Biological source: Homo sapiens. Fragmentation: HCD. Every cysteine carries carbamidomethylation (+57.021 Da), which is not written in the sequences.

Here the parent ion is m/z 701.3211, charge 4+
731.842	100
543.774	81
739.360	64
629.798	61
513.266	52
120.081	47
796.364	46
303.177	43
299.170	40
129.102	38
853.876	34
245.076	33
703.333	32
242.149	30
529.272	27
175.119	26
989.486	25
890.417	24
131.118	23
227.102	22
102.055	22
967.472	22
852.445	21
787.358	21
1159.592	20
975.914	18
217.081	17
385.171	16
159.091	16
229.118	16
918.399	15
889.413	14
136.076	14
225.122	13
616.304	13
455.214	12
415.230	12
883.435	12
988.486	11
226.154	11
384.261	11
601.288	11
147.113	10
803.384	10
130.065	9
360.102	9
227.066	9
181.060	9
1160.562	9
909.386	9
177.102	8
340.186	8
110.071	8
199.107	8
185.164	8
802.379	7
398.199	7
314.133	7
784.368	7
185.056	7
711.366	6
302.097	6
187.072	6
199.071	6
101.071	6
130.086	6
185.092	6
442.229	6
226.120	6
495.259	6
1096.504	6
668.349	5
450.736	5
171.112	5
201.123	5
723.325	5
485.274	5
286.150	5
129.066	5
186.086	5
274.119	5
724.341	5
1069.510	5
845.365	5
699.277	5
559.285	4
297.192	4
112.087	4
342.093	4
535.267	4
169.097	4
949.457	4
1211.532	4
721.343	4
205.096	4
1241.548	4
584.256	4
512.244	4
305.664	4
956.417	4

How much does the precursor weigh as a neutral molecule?
2801.255 Da, i.e. (m/z − 1.00728) × 4.

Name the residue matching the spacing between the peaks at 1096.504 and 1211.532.
The match is aspartate (D): gap 115.028, residue mass 115.027.

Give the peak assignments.
175.12 [y1] | 303.18 [y2] | 529.27 [y4] | 450.74 [y7(2+)] | 543.77 [y8(2+)] | 601.29 [y9(2+)] | 629.80 [y10(2+)] | 703.33 [y11(2+)] | 731.84 [y12(2+)] | 796.36 [y13(2+)] | 853.88 [y14(2+)] | 918.40 [y15(2+)] | 975.91 [y16(2+)] | 226.15 [b2] | 442.23 [b4] | 513.27 [b5] | 305.66 [b6(2+)] | 739.36 [b7] | 852.45 [b8] | 967.47 [b9] | 1096.50 [b10] | 1211.53 [b11] | 286.15 [y2-17] | 512.24 [y4-17] | 668.35 [y5-17] | 883.44 [y7-17] | 1069.51 [y8-17] | 535.27 [y8-17(2+)] | 723.33 [y12-17(2+)] | 787.36 [y13-18(2+)] | 845.37 [y14-17(2+)] | 909.39 [y15-18(2+)] | 495.26 [b5-18] | 721.34 [b7-18] | 949.46 [b9-18] | 485.27 [a5] | 711.37 [a7] | 169.10 [internal AP] | 177.10 [internal GF-28] | 185.09 [internal PS] | 187.07 [internal EG] | 199.07 [internal SE-18] | 199.11 [internal PE-28] | 201.12 [internal LD-28] | 205.10 [internal GF] | 217.08 [internal SE] | 227.07 [internal DE-18] | 227.10 [internal PE] | 229.12 [internal LD] | 245.08 [internal DE] | 274.12 [internal WS] | 302.10 [internal DEG] | 314.13 [internal PSE] | 340.19 [internal PEL] | 342.09 [internal DED-18] | 360.10 [internal DED] | 385.17 [internal PSEA] | 455.21 [internal PELD] | 584.26 [internal PELDE] | 699.28 [internal PELDED] | 101.07 [immonium Q] | 102.06 [immonium E] | 112.09 [immonium R-17] | 120.08 [immonium F] | 159.09 [immonium W]

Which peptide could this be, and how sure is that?
KPSEAPELDEDEGFGDWSQRPEQR
Est. probability: 99%
Other candidates: nothing close

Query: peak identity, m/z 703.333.
At m/z 703.333 the ion is y11(2+), which denotes the last 11 residues (FGDWSQRPEQR), charge 2+.

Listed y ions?
y1, y2, y4, y7, y8, y9, y10, y11, y12, y13, y14, y15 and y16.